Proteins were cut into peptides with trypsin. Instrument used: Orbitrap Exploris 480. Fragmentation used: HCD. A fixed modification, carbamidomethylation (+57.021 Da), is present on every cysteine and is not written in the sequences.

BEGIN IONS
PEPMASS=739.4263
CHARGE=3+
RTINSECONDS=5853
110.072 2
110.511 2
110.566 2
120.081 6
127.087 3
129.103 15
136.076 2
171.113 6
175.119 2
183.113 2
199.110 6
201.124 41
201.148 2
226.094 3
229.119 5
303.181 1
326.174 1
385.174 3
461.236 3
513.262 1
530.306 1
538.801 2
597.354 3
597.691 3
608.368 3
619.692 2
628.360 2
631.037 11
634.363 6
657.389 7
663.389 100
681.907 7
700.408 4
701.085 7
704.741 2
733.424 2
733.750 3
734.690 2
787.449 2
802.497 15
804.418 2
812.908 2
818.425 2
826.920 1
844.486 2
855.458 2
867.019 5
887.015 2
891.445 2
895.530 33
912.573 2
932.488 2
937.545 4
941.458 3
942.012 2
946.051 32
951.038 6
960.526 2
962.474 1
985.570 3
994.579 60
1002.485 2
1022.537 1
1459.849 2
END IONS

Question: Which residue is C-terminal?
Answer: R, arginine.

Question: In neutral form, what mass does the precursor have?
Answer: Evaluating 3 × (m/z − 1.00728) gives 2215.257 Da.

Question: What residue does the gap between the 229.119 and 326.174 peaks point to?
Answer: The gap is 97.055, which matches proline (P), residue mass 97.053.

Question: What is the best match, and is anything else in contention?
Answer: DLPTGEKLFFRVIAVNIAGR
Certainty: firm, 99%

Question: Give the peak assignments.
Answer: [(120.081, "imm. F"), (171.113, "internal AV"), (175.119, "y1"), (199.110, "internal PT"), (201.124, "a2"), (229.119, "b2"), (303.181, "y3"), (326.174, "b3"), (385.174, "internal PTGE"), (530.306, "y5"), (608.368, "y11++"), (631.037, "y17+++"), (663.389, "y18+++"), (681.907, "y12++"), (700.408, "y7"), (701.085, "y19+++"), (733.424, "p-H2O+++"), (733.750, "p-NH3+++"), (802.497, "y14++"), (867.019, "y15++"), (887.015, "y16-NH3++"), (895.530, "y16++"), (912.573, "y9"), (937.545, "y17-NH3++"), (946.051, "y17++"), (985.570, "y18-H2O++"), (994.579, "y18++")]